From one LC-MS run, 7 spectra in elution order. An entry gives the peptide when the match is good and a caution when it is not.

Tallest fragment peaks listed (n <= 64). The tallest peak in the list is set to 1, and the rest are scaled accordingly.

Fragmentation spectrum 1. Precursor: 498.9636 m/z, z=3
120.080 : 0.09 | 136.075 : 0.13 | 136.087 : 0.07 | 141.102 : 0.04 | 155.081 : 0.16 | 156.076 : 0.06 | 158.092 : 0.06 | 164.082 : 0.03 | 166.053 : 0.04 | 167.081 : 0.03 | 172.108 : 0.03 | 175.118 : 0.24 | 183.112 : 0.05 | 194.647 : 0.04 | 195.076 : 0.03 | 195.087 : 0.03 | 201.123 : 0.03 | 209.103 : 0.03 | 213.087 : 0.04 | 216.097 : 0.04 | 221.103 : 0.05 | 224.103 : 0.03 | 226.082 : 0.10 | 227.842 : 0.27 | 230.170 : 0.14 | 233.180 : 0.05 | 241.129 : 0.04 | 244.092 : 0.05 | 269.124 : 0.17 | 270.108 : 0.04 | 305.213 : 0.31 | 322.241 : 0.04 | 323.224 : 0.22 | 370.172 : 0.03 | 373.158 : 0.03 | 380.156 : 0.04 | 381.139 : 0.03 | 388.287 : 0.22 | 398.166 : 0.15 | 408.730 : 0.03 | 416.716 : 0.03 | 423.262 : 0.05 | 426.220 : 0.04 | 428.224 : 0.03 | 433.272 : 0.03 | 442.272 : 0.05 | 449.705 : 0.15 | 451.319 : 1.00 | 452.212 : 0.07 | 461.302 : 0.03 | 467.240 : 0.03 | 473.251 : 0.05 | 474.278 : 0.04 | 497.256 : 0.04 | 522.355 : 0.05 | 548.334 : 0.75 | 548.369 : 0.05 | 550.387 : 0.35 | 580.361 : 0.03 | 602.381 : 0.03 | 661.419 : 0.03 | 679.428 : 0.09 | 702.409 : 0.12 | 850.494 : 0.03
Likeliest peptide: K[TMTpro]DPGNEVK[TMTpro] (confidence 85%); another sequence or form (confidence 15%)
Theoretical neutral mass: 1493.8699 Da
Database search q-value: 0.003
Fragment annotation: 269.124 [internal-PGN] | 270.108 [internal-DPG] | 305.213 [whole tag] | 398.166 [internal-PGNE] | 408.730 [b5(2+)] | 451.319 [y1] | 473.251 [b6(2+)] | 474.278 [y6(2+)] | 548.334 [b2] | 550.387 [y2] | 661.419 [y3-18] | 679.428 [y3] | 702.409 [b4] | 850.494 [y5]

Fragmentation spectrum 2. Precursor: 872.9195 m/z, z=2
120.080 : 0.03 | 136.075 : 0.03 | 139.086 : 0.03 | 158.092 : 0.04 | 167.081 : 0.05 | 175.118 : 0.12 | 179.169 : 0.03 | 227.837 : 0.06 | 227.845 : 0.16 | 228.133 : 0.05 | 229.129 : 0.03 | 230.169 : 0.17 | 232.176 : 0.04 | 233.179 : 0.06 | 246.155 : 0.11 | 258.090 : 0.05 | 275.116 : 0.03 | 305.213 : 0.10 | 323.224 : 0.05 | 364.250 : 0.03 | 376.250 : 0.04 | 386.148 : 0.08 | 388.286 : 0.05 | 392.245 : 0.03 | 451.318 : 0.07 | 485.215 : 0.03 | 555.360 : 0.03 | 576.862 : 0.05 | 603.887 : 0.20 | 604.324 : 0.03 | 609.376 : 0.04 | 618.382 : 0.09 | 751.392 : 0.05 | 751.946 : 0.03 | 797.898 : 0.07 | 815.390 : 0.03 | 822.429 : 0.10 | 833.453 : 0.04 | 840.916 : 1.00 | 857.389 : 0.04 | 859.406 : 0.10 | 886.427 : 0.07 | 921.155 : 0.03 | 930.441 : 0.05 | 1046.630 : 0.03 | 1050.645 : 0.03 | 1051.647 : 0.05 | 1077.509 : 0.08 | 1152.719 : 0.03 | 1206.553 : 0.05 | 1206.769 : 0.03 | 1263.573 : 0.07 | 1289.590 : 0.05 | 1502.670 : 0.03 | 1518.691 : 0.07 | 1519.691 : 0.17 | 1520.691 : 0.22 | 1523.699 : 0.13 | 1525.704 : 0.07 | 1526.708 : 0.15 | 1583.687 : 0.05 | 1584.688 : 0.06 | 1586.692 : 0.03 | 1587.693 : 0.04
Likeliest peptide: [TMTpro]-SM[Oxidation]EFAPC[Carbamidomethyl]QVEAR (confidence 99%)
Theoretical neutral mass: 1743.8245 Da
Cleavage: one end was not made by the enzyme
Fragment annotation: 120.080 [imm(F)] | 158.092 [y1-17] | 175.118 [y1] | 229.129 [y2-17] | 246.155 [y2] | 305.213 [whole tag] | 364.250 [a1] | 392.245 [b1] | 604.324 [b3-64] | 751.392 [b4-64] | 815.390 [b4] | 822.429 [b5-64] | 840.916 [precursor-64(2+)] | 859.406 [y7] | 886.427 [b5] | 930.441 [y8] | 1077.509 [y9] | 1206.553 [y10] | 1289.590 [y11-64]

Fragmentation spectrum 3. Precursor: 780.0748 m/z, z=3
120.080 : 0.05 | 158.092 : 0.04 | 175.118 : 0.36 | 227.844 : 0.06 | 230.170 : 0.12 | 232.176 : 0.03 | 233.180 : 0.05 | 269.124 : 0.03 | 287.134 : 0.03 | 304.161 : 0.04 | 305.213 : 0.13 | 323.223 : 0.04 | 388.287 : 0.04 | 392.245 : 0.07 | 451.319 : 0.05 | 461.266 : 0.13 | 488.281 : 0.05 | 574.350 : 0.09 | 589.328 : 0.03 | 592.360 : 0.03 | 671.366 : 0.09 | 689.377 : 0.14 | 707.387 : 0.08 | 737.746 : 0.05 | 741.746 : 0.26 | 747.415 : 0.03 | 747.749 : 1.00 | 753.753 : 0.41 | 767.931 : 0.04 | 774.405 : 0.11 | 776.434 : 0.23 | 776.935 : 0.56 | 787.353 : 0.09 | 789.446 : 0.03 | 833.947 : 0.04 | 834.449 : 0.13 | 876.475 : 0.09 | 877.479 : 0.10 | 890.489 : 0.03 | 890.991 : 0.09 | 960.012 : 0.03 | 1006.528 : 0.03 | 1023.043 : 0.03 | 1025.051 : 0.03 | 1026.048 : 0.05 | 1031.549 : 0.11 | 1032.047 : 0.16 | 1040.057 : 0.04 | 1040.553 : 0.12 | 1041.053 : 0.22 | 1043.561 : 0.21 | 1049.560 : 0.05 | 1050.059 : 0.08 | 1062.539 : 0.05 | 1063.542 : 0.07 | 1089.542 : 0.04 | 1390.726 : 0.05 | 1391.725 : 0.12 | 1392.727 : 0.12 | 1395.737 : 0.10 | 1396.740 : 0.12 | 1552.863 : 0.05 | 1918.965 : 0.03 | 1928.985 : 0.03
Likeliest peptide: [TMTpro]-SS[Phospho]LN[Deamidated]GK[TMTpro]GESSLTALER (confidence 90%)
Theoretical neutral mass: 2337.2074 Da
Fragment annotation: 158.092 [y1-17] | 175.118 [y1] | 287.134 [y2-17] | 304.161 [y2] | 305.213 [whole tag] | 392.245 [b1] | 461.266 [b2-98] | 488.281 [y4] | 574.350 [b3-98] | 589.328 [y5] | 689.377 [b4-98] | 747.415 [precursor-98(3+)] | 774.405 [precursor-17(3+)] | 776.434 [y12(2+)] | 787.353 [b4] | 789.446 [y7] | 833.947 [y13(2+)] | 876.475 [y8] | 877.479 [y8 13C] | 890.489 [y14(2+)] | 1062.539 [y10]

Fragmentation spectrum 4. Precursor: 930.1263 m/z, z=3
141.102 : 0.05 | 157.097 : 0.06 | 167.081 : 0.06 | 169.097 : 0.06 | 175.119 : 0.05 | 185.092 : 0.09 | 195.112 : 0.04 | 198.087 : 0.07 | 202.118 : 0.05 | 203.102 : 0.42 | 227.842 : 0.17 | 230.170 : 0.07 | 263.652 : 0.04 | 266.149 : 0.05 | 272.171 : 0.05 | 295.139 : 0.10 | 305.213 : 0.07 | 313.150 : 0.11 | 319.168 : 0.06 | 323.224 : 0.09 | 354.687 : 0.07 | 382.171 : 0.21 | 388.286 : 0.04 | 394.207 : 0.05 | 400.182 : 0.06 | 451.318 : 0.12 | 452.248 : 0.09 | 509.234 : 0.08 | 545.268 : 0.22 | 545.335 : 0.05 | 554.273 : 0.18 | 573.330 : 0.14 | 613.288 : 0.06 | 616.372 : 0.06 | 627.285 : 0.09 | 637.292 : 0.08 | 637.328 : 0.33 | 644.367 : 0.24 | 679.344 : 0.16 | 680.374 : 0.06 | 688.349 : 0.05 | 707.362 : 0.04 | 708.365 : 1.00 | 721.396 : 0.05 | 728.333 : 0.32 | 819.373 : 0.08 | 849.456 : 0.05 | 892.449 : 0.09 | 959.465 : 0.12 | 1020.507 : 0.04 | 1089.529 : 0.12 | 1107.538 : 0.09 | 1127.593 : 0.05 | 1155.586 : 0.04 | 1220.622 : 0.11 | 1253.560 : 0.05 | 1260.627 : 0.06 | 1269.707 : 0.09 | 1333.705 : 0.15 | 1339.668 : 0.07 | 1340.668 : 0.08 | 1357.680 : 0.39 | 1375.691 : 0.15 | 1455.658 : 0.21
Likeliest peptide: [TMTpro]-M[Oxidation]GQAPSQSLLPPAQDQPRS[Phospho]PVPS (confidence 99%)
Theoretical neutral mass: 2787.3587 Da
Cleavage: one end was not made by the enzyme
Fragment annotation: 141.102 [internal-AP-28] | 169.097 [internal-AP] | 185.092 [y2-18] | 195.112 [internal-PP] | 203.102 [y2] | 266.149 [internal-PPA] | 295.139 [internal-PSQ-18] | 305.213 [whole tag] | 313.150 [internal-PSQ] | 394.207 [internal-PPAQ] | 400.182 [internal-PSQS] | 452.248 [b1] | 509.234 [internal-PPAQD] | 573.330 [b3-64] | 637.292 [internal-PPAQDQ] | 637.328 [b3] | 644.367 [b4-64] | 679.344 [y13-98(2+)] | 680.374 [a4] | 708.365 [b4] | 721.396 [y7-98] | 728.333 [y13(2+)] | 819.373 [y7] | 849.456 [y8-98] | 892.449 [b6] | 1020.507 [b7] | 1089.529 [b8-18] | 1107.538 [b8] | 1220.622 [b9] | 1260.627 [y12-98] | 1269.707 [b10-64] | 1333.705 [b10] | 1357.680 [y13-98] | 1455.658 [y13]

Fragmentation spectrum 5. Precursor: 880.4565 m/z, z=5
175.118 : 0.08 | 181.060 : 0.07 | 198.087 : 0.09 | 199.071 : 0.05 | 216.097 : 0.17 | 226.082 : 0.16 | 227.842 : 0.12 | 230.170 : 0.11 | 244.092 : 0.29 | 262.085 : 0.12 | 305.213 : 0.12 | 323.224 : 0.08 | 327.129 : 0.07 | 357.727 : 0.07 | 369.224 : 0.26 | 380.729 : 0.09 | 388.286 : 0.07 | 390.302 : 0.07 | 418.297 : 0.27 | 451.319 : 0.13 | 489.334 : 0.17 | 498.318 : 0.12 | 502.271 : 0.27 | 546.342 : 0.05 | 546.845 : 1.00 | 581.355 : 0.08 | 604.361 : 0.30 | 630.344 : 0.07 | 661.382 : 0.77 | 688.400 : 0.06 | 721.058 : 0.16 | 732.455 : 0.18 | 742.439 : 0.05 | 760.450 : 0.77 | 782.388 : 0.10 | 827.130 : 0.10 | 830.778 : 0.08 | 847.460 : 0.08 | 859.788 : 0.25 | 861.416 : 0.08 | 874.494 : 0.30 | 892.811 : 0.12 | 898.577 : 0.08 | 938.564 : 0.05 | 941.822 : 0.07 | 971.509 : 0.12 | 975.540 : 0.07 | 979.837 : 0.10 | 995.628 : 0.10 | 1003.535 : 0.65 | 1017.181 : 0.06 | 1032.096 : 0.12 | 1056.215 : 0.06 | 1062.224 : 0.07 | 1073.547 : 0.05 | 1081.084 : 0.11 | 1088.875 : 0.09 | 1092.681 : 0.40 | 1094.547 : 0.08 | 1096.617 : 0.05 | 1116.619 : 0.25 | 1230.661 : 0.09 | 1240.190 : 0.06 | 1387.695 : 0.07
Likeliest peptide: [TMTpro]-IADGVNEINTENM[Oxidation]VSSIEPEK[TMTpro]QDS[Phospho]PPPK[TMTpro]PPR selected as M+1 (confidence 98%)
Theoretical neutral mass: 4396.2443 Da
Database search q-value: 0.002
Fragment annotation: 175.118 [y1] | 198.087 [internal-NT-18] | 216.097 [internal-NT] | 226.082 [internal-NE-18] | 244.092 [internal-NE] | 262.085 [internal-NM[Oxidation]] | 305.213 [whole tag] | 369.224 [y3] | 390.302 [a1] | 418.297 [b1] | 489.334 [b2] | 498.318 [y6(2+)] | 546.845 [y7(2+)] | 581.355 [y8-98(2+)] | 604.361 [b3] | 630.344 [y8(2+)] | 661.382 [b4] | 721.058 [y13(3+)] | 732.455 [a5] | 742.439 [b5-18] | 760.450 [b5] | 830.778 [y16(3+)] | 859.788 [y17(3+)] | 874.494 [b6] | 892.811 [y18(3+)] | 898.577 [y5] | 941.822 [y19(3+)] | 975.540 [a7] | 979.837 [y20(3+)] | 995.628 [y6] | 1003.535 [b7] | 1032.096 [y13-98(2+)] | 1081.084 [y13(2+)] | 1092.681 [y7] | 1094.547 [y23(3+)] | 1096.617 [y14-98(2+)] | 1116.619 [b8] | 1230.661 [b9] | 1240.190 [y17-98(2+)]

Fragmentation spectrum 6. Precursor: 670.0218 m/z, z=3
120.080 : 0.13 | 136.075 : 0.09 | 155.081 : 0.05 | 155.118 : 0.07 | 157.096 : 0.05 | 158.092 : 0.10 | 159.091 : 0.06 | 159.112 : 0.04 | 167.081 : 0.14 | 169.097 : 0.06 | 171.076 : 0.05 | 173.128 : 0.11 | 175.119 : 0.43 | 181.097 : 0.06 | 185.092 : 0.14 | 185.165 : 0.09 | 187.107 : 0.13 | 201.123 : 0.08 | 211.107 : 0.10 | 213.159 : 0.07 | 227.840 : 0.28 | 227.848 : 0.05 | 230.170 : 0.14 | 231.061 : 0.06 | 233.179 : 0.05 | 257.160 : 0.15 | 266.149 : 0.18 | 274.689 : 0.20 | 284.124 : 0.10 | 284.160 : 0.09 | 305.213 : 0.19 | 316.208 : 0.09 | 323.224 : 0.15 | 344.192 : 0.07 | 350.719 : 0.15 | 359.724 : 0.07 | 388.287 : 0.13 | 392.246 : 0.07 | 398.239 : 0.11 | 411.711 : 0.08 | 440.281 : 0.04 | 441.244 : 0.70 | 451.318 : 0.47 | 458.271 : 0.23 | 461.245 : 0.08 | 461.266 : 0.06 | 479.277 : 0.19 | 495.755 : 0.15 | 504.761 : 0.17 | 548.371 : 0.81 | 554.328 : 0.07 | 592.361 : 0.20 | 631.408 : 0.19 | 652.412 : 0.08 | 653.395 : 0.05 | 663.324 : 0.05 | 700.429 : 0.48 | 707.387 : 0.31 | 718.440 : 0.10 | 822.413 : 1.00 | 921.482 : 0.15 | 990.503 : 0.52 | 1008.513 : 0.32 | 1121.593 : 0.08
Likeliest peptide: [TMTpro]-SSLDDVSLAST[Phospho]PK[TMTpro] (confidence 95%)
Theoretical neutral mass: 2007.0422 Da
Cleavage: one end was not made by the enzyme
Fragment annotation: 159.112 [internal-VS-28] | 169.097 [internal-VS-18] | 173.128 [internal-SL-28] | 187.107 [internal-VS] | 201.123 [internal-SL] | 231.061 [internal-DD] | 274.689 [y2(2+)] | 305.213 [whole tag] | 316.208 [y3-98(2+)] | 359.724 [y4-98(2+)] | 392.246 [b1] | 451.318 [y1] | 461.266 [b2-18] | 479.277 [b2] | 548.371 [y2] | 592.361 [b3] | 631.408 [y3-98] | 707.387 [b4] | 718.440 [y4-98] | 822.413 [b5] | 921.482 [b6] | 990.503 [b7-18] | 1008.513 [b7] | 1121.593 [b8]

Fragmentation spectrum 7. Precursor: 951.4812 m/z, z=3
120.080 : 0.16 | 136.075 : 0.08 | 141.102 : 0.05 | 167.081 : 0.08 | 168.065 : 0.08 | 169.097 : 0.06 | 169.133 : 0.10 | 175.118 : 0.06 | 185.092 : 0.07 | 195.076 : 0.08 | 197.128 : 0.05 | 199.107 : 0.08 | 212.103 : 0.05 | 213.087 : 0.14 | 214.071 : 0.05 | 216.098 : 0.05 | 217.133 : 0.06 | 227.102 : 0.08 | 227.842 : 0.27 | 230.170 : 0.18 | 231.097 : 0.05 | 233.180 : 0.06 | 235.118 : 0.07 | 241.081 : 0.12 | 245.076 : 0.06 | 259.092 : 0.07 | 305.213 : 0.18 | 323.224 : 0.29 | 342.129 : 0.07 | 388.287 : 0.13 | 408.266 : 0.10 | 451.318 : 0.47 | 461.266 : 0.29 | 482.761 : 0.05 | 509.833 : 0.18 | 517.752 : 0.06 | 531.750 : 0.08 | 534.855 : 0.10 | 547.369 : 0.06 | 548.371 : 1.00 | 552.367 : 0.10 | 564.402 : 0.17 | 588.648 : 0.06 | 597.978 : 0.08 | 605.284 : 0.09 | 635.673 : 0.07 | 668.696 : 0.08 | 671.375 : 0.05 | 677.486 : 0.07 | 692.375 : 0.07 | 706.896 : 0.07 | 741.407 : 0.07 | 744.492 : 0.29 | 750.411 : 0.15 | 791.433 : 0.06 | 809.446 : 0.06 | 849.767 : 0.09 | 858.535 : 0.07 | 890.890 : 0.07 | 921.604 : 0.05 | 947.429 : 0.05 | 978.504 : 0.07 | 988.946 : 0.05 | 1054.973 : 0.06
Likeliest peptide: [TMTpro]-SS[Phospho]PPATHFPDETEITNPVPK[TMTpro] (confidence 65%); [TMTpro]-SSPPAT[Phospho]HFPDETEITNPVPK[TMTpro] (confidence 15%); [TMTpro]-S[Phospho]SPPATHFPDETEITNPVPK[TMTpro] (confidence 10%)
The doubt is over which residue is modified.
Fragment annotation (first sequence): 120.080 [imm(F)] | 305.213 [whole tag] | 342.129 [internal-PDE] | 451.318 [y1] | 461.266 [b2-98] | 482.761 [b7-98(2+)] | 531.750 [b7(2+)] | 548.371 [y2] | 605.284 [b8(2+)] | 744.492 [y4] | 858.535 [y5] | 890.890 [b13(2+)] | 947.429 [b14(2+)] | 988.946 [b15-18(2+)] | 1054.973 [b16(2+)]

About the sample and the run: The sample was obtained from Homo sapiens. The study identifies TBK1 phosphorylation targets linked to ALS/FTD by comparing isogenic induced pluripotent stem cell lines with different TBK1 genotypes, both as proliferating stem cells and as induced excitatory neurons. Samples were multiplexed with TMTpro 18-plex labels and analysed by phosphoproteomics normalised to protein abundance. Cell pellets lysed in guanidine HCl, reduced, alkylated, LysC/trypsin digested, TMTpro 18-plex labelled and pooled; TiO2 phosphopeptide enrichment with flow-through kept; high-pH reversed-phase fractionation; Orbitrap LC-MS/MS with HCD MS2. The sample: method: TMTpro 18-plex, Orbitrap HCD MS2. Proteins were digested with trypsin. Fragmentation: HCD.